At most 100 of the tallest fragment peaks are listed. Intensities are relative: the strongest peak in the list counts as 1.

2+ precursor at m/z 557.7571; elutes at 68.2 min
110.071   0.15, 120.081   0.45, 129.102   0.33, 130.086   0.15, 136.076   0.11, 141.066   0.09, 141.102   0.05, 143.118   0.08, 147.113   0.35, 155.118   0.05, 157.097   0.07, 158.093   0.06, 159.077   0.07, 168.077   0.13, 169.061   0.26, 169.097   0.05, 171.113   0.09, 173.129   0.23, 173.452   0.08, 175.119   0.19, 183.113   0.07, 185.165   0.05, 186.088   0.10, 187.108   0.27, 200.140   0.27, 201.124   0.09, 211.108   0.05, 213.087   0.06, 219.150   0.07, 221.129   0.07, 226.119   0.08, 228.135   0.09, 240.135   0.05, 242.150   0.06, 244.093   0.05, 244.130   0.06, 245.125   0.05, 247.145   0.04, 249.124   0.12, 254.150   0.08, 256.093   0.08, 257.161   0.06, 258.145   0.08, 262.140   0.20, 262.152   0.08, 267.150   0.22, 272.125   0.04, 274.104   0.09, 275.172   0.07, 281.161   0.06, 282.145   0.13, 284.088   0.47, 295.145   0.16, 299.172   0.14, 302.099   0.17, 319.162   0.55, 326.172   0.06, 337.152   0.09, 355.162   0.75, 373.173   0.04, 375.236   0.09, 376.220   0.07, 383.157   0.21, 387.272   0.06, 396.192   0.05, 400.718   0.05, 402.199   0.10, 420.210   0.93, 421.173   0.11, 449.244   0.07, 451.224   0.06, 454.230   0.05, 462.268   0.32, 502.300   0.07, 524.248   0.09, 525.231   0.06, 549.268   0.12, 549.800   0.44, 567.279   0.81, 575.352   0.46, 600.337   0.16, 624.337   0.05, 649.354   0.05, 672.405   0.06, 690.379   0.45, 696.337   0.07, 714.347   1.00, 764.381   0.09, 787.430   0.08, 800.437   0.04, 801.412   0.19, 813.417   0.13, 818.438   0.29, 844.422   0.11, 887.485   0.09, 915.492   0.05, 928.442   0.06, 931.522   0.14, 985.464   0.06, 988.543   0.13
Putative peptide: EGDVFFTGDK - confident, 99%
Mods: none
Molecular formula: C50H71N11O18
Intensity explained: 43%
Bond coverage: 9 of 9
Source protein: Organic solvent tolerance-like N-terminal domain-containing protein (HMPREF0397_0632, D5RBP7)
Position in protein: 722-731
Neutral mass: 1113.500 Da
Residues whose order the peaks leave open: none
Fragment matches:
- 147.113: y1 +K
- 262.140: y2 +D
- 319.162: y3 +G
- 420.210: y4 +T
- 567.279: y5 +F
- 714.347: y6 +F
- 813.417: y7 +V
- 928.442: y8 +D
- 985.464: y9 +G
- 302.099: b3 +EGD
- 129.102: y1-H2O
- 130.086: y1-NH3
- 244.130: y2-H2O
- 402.199: y4-H2O
- 549.268: y5-H2O
- 696.337: y6-H2O
- 169.061: b2-H2O
- 284.088: b3-H2O
- 383.157: b4-H2O
- 159.077: a2
- 274.104: a3
- 272.125: internal-GDV
- 396.192: internal-FFT
- 421.173: internal-FTGD
- 120.081: imm. F

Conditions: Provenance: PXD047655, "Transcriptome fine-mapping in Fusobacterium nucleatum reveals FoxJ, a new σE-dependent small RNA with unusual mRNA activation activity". The origin of the sample is Fusobacterium nucleatum subsp. nucleatum ATCC 23726. The sample: strain: ATCC 23726; material: cells; genome: NZ_CP028109.1. Protease for the digest: trypsin. The spectra come from Orbitrap Fusion, and fragmentation was by HCD.